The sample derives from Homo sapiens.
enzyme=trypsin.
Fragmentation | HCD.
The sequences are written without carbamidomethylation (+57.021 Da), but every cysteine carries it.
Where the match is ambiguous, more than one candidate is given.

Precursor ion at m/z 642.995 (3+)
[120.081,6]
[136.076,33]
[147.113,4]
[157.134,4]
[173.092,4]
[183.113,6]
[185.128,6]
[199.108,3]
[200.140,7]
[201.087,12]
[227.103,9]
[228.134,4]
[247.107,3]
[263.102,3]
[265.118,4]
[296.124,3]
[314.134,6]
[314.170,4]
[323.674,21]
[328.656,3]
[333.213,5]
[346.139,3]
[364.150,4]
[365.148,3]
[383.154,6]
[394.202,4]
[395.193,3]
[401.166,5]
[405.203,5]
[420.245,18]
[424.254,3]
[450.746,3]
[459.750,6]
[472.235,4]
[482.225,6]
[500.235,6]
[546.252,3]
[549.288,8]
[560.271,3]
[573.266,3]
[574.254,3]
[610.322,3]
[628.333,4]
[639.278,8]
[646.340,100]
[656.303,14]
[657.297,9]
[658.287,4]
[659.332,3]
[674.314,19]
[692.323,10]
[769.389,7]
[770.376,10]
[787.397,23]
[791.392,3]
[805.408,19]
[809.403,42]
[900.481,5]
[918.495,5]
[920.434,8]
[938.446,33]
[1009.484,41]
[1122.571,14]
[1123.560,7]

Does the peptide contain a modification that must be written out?
The answer is no.

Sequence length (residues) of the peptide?
It contains 17 residues.

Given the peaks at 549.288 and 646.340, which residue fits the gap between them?
It works out to 97.052, which fits proline (P) (residue mass 97.053).

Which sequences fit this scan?
QVFDTTLLAEYPESSVK 99%

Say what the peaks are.
646.34 = y6, 809.40 = y7, 1009.48 = y9, 136.08 = Imm-Y, 938.45 = y8, 787.40 = b7-H2O, 323.67 = y6++, 674.31 = b6-H2O, 805.41 = b7, 420.25 = y4, 1122.57 = y10, 201.09 = int AE, 692.32 = b6, 227.10 = int PE, 920.43 = y8-H2O, 549.29 = y5, 200.14 = a2, 314.13 = int PES, 185.13 = int LA, 120.08 = Imm-F, 500.24 = int PESSV, 405.20 = y7++, 333.21 = y3, 900.48 = b8-H2O, 401.17 = int PESS, 918.50 = b8, 628.33 = y6-H2O, 173.09 = int AE-CO, 364.15 = int FDT, 147.11 = y1, 314.17 = int LAE, 228.13 = b2, 157.13 = int LA-CO, 296.12 = int PES-H2O, 346.14 = int FDT-H2O, 574.25 = b5-NH3, 263.10 = int FD, 791.39 = y7-H2O, 573.27 = b5-H2O, 199.11 = int PE-CO

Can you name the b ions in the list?
b2, b6, b7 and b8.